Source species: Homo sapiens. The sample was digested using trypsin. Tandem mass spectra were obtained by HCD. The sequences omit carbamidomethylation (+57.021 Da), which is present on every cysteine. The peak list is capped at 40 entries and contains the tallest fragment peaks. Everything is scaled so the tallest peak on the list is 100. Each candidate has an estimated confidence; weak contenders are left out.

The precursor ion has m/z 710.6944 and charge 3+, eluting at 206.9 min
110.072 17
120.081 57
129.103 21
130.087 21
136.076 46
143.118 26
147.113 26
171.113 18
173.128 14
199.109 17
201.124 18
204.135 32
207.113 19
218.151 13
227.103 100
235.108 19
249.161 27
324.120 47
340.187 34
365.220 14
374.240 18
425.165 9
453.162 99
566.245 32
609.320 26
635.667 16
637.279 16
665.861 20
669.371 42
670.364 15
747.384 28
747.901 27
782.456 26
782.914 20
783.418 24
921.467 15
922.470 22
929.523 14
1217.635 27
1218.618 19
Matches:
- (-17.03)-QDPELAYISSNFITGHGIGK (confidence 99%)
Molecular formula: C96H144N24O31
Precursor mass error: +8.6 ppm
Cleavages seen: 12 of 19
Source protein: Endoribonuclease Dicer (DICER1, Q9UPY3)
Residues: 467-486
Stretches of unproven order: Q1-P3, S9-N11, T14-H16, G17-I18
Fragment assignments: 227.103 is int(PE); 453.162 is b4; 120.081 is imm. F; 324.120 is b3; 136.076 is imm. Y; 669.371 is y7; 340.187 is int(PEL); 566.245 is b5; 204.135 is y2; 747.384 is y14++; 1217.635 is y12; 782.456 is y8; 143.118 is int(GI-CO); 609.320 is y12++; 147.113 is y1; 783.418 is y15++ isotope; 130.087 is y1-NH3; 129.103 is y1-H2O; 665.861 is y13++; 782.914 is y15++; 235.108 is int(AY); 207.113 is int(AY-CO); 201.124 is int(IS); 374.240 is y4; 171.113 is int(GI); 110.072 is imm. H; 199.109 is int(PE-CO); 637.279 is b6; 929.523 is y9; 173.128 is int(IS-CO); 425.165 is a4